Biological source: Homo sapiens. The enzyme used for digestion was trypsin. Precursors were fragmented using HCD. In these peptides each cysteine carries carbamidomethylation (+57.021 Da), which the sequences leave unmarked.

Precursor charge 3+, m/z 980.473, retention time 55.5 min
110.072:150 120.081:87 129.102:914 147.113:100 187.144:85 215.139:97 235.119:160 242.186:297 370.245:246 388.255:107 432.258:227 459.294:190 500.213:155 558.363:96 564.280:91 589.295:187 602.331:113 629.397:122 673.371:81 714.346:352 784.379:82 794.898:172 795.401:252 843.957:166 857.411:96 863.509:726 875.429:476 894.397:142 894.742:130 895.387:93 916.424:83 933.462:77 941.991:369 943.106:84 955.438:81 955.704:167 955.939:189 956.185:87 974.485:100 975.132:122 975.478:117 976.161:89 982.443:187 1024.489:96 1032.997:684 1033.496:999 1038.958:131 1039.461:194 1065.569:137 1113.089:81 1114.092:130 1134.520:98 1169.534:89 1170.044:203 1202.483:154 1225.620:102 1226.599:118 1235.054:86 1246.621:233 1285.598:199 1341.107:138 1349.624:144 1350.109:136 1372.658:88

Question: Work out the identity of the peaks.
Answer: 110.072 is immonium H, 120.081 is immonium F, 129.102 is y1-H2O, 147.113 is y1, 235.119 is internal-PH, 242.186 is b2, 370.245 is b3, 388.255 is y4, 432.258 is y9++, 459.294 is y5, 558.363 is y6, 564.280 is internal-PHSLE, 602.331 is b5, 629.397 is y7, 673.371 is b6, 784.379 is b14++, 857.411 is b8-H2O, 863.509 is y9, 875.429 is b8, 974.485 is prec-H2O+++, 975.478 is y18-H2O++, 1024.489 is y19-NH3++, 1032.997 is y19++, 1033.496 is y19++ M+1, 1038.958 is b18++, 1039.461 is b18++ M+1, 1065.569 is y11, 1169.534 is y22++, 1170.044 is y22++ M+1, 1225.620 is y12, 1235.054 is y23++, 1285.598 is y24++, 1341.107 is y25-NH3++, 1349.624 is y25++, 1372.658 is y13

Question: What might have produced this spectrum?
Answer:
#1 LKQTMASDPHSLEEFCSDPHAVAGALK | 99%

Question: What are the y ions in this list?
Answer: y1, y4, y5, y6, y7, y9, y11, y12, y13, y19, y22, y23, y24 and y25.

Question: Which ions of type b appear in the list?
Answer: b2, b3, b5, b6, b8, b14 and b18.

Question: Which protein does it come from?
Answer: Bargin (BARGIN, Q6ZT62), residues 331 to 357 (other genes whose proteins hold it: 1).